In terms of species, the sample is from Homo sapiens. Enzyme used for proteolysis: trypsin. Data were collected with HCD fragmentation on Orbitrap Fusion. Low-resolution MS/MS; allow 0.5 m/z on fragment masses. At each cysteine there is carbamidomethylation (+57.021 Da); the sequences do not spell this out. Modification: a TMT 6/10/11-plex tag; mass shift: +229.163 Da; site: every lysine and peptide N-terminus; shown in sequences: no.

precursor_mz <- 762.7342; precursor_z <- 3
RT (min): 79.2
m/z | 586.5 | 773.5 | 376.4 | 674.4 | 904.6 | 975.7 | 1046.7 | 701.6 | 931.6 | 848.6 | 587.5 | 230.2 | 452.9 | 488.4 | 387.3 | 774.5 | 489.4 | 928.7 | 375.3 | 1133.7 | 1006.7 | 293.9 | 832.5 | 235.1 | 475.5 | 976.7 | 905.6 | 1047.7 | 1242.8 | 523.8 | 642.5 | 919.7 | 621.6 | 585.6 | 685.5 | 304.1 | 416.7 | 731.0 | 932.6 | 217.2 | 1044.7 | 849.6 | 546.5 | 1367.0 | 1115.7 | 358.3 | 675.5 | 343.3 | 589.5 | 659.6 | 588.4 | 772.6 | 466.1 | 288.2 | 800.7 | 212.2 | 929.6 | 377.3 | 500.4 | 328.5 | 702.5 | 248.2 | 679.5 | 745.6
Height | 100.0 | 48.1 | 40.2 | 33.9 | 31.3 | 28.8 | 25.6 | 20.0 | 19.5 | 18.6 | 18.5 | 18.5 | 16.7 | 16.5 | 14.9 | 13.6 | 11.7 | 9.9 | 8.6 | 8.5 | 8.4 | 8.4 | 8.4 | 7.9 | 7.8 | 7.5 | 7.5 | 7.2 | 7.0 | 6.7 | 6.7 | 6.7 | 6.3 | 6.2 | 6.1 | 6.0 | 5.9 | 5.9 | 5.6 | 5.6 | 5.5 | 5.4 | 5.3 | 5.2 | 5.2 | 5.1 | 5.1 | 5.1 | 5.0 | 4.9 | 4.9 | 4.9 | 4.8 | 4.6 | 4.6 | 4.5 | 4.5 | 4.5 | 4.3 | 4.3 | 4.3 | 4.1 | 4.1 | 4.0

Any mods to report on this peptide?
Modified: yes (oxidation on M10).

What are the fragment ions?
376.4 = y1, 489.4 = y2, 586.5 = y3, 293.9 = y3^2, 701.6 = y4, 848.6 = y5, 919.7 = y6, 1006.7 = y7, 358.3 = b1, 546.5 = b3, 674.4 = b4, 773.5 = b5, 387.3 = b5^2, 904.6 = b6, 452.9 = b6^2, 975.7 = b7, 488.4 = b7^2, 1046.7 = b8, 1133.7 = b9, 1115.7 = b9-H2O, 745.6 = a5, 377.3 = y1+i, 587.5 = y3+i, 702.5 = y4+i, 774.5 = b5+i, 849.6 = y5+i, 905.6 = b6+i, 976.7 = b7+i, 1047.7 = b8+i

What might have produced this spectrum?
QSTQVMAASM(+15.99)SAFDPLK
Match confidence: secure, 99%

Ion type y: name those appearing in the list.
y1, y2, y3, y4, y5, y6 and y7.

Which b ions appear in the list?
b1, b3, b4, b5, b6, b7, b8 and b9.

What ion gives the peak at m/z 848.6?
The peak at m/z 848.6 is the ion y5, which here means the last 5 residues (FDPLK), charge 1+.